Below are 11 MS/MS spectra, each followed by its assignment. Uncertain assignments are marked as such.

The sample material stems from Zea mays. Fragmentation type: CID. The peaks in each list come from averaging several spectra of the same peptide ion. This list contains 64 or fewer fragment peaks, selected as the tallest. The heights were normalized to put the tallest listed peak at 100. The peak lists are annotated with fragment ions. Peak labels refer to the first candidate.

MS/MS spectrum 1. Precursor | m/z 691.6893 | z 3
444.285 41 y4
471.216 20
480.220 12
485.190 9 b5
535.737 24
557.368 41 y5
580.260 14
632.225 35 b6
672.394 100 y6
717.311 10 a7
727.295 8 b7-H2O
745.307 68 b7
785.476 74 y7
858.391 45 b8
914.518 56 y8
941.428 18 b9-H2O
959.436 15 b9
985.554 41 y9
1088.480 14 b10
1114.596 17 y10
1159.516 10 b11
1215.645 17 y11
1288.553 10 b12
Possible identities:
  NPSADM(ox)LLTEAELDLGLVR: 0.98
Mods: oxidation on M6
Calculated mass: 2072.0460 Da
Backbone bonds with an ion: 11 of 18

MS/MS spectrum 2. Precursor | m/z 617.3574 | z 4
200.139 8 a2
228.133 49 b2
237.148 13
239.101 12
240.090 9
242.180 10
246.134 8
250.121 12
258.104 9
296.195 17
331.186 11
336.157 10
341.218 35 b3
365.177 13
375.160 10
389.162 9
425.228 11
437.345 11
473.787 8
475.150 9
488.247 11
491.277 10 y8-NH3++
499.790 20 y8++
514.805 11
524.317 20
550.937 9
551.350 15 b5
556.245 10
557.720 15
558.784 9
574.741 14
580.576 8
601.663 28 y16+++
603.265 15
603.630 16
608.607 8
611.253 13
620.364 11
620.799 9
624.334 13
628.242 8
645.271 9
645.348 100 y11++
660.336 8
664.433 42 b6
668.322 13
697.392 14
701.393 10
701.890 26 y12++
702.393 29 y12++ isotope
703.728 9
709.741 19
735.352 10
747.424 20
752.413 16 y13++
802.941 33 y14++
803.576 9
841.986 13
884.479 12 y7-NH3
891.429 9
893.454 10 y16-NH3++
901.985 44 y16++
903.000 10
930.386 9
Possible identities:
  LNLPILPTTTIGSFPQTVELRR: 0.90
Mods: none
Calculated mass: 2465.4006 Da
Backbone bonds with an ion: 9 of 21

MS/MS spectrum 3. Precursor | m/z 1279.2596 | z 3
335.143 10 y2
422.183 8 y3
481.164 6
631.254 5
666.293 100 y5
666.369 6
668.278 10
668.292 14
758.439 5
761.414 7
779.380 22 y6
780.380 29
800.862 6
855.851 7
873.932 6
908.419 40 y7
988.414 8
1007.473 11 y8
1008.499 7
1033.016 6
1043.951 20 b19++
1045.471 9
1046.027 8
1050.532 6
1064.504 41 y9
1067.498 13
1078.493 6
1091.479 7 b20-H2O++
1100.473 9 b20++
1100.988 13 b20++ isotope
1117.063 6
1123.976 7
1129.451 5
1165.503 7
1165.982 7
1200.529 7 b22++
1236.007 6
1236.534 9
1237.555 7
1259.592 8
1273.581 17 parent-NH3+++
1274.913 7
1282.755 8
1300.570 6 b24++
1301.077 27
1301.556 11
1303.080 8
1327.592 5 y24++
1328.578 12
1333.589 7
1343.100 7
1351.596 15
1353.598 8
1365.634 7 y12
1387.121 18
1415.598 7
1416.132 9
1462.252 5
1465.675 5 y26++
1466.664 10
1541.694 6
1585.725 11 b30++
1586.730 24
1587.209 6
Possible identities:
  LVGPDGTEHEFEAPDDTYILEAAETAGVELPFSC(cam)R: 0.90
Mods: carbamidomethylation on C34
Calculated mass: 3834.7571 Da
Backbone bonds with an ion: 14 of 34

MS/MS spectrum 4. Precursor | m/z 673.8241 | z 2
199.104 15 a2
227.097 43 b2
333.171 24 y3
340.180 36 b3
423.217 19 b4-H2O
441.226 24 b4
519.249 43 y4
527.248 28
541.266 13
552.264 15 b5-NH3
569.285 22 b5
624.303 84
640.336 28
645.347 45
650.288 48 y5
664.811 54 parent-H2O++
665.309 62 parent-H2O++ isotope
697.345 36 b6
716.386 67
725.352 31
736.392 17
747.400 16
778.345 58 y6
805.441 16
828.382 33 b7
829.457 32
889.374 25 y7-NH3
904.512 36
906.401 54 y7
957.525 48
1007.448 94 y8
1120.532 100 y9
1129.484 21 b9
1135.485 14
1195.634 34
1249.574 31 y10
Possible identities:
  PELTQQMWDAK: 0.99
Mods: none
Calculated mass: 1345.6336 Da
Backbone bonds with an ion: 9 of 10

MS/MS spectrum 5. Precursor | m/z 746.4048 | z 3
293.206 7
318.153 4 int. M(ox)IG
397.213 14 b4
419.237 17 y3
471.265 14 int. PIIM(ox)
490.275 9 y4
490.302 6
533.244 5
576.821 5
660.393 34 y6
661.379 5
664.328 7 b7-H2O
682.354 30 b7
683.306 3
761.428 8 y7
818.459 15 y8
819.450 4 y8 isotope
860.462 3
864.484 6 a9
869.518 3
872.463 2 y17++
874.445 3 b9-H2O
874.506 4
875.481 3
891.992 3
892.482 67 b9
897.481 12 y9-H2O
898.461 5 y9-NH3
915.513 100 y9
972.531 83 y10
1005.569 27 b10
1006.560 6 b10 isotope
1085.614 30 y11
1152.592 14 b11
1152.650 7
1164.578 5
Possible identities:
  LPADPSTPIIM(ox)IGPGTGLAPFR: 0.99
Mods: oxidation on M11
Calculated mass: 2236.1926 Da
Backbone bonds with an ion: 13 of 21

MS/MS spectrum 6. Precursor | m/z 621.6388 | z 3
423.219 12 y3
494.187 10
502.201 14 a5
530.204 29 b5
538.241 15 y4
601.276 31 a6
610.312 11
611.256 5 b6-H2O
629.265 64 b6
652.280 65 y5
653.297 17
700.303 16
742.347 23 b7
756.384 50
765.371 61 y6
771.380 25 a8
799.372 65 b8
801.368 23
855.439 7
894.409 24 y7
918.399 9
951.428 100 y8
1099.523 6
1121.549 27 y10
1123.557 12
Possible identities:
  N(deam)GVEEVLGLGELNDFEK: 0.99
Mods: deamidation on N1
Calculated mass: 1861.8945 Da
Backbone bonds with an ion: 10 of 16

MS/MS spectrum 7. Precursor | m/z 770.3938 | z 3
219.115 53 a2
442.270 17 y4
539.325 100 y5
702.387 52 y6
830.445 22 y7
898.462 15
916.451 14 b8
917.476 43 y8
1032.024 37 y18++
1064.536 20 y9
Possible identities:
  M(ox)VPTKPM(ox)VVETFSQYPPLGR: 0.90
Mods: oxidation on M1 and oxidation on M7
Calculated mass: 2308.1596 Da
Backbone bonds with an ion: 8 of 19

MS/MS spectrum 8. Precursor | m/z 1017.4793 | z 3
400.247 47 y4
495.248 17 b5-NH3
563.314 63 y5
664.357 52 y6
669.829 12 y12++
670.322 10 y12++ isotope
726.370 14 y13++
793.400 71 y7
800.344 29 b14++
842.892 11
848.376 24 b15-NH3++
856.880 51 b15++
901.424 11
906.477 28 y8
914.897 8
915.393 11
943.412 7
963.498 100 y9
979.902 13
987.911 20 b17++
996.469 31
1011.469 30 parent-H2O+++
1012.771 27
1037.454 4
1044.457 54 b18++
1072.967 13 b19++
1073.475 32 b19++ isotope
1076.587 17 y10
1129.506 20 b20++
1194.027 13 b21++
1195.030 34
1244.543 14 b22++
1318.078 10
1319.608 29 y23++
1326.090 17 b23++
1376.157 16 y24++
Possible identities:
  NNAIVC(cam)NIGHFDN(deam)EIDM(ox)LGLETYPGVK: 0.50
  NNAIVC(cam)N(deam)IGHFDNEIDM(ox)LGLETYPGVK: 0.30
  N(deam)NAIVC(cam)NIGHFDNEIDM(ox)LGLETYPGVK: 0.05
The peaks do not settle the modification site.

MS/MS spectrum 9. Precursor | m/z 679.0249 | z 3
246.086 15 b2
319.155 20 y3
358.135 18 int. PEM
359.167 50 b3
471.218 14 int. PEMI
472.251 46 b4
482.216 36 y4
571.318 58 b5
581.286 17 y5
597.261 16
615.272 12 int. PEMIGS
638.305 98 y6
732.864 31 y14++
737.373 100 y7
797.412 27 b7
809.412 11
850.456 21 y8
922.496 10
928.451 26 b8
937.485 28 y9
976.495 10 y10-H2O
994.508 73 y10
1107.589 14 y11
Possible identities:
  NMIIVPEMIGSIVGVYN(deam)GK: 0.99
Mods: deamidation on N17
Calculated mass: 2034.0530 Da
Backbone bonds with an ion: 14 of 18

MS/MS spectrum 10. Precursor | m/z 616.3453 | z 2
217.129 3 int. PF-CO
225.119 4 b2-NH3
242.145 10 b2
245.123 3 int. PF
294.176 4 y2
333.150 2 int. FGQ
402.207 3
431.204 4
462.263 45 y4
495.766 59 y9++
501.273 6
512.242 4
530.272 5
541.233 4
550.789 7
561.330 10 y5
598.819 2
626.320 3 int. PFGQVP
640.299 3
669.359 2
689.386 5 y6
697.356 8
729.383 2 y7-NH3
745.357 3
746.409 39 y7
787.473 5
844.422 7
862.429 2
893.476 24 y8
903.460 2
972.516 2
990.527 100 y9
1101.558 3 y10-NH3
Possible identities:
  LQPFGQVPAFK: 0.99
Mods: none
Calculated mass: 1230.6761 Da
Backbone bonds with an ion: 7 of 10

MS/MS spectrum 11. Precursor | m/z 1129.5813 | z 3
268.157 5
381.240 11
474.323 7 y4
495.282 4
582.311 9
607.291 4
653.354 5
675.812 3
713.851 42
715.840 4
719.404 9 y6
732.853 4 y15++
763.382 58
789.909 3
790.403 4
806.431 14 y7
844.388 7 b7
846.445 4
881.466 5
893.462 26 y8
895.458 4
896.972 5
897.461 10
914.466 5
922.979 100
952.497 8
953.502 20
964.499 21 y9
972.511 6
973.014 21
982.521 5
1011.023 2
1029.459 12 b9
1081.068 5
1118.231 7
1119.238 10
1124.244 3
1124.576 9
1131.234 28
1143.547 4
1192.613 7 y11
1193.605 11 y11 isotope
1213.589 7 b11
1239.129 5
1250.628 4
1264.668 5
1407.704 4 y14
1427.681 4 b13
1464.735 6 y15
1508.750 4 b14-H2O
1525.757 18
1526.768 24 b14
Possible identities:
  NLSQQC(cam)LNALAN(deam)VVP(ox)GLIGGSADLASSNMTLLK: 0.90
Mods: carbamidomethylation on C6, deamidation on N12 and oxidation on P15
Calculated mass: 3385.7221 Da
Backbone bonds with an ion: 13 of 32